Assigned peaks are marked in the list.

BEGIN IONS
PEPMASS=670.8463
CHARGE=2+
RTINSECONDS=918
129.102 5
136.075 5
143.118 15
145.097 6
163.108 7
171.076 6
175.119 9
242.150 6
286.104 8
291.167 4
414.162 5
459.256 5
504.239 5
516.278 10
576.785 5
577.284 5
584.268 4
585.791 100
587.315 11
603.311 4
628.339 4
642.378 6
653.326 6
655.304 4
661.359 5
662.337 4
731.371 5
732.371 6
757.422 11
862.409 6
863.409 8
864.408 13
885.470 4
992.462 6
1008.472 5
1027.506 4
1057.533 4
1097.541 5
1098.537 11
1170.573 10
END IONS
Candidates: none found
Precursor neutral mass: 1339.678 Da

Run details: Sample origin: Scophthalmus maximus. Recorded for this sample: material: liver lipid droplets; time: 48 hours post-injection; treatment: PBS injection (control). Protease used: trypsin. Setup: Q Exactive HF, HCD.